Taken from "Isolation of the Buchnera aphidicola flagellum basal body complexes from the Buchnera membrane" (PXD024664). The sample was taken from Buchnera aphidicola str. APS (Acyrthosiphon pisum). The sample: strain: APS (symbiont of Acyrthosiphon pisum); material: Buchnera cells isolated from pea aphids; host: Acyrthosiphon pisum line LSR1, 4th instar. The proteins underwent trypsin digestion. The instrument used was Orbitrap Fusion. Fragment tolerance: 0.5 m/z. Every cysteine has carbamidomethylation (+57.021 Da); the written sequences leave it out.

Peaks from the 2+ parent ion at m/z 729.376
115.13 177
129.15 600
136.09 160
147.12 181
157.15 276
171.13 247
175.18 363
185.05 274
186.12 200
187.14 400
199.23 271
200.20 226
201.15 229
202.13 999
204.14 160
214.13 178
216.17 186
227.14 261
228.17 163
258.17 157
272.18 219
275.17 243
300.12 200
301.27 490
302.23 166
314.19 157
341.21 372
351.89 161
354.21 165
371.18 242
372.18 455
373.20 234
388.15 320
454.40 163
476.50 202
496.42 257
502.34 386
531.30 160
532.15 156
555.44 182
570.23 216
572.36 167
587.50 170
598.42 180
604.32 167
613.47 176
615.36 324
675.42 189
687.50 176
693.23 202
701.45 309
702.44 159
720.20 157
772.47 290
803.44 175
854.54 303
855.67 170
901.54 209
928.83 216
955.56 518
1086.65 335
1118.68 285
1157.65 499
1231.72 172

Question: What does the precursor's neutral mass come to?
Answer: By the relation M = (m/z − 1.00728) × 2, M is 1456.737 Da.

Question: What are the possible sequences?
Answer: SNVAMTGEITLHGK, 99%

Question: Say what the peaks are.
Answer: y1 at 147.12, y2 at 204.14, y3 at 341.21, y4 at 454.40, y5 at 555.44, y8 at 854.54, y9 at 955.56, y10 at 1086.65, y11 at 1157.65, b2 at 202.13, b3 at 301.27, b4 at 372.18, b6 at 604.32, y1-H2O at 129.15, y2-NH3 at 187.14, b2-NH3 at 185.05, b4-H2O at 354.21, b8-H2O at 772.47, y8 M+1 at 855.67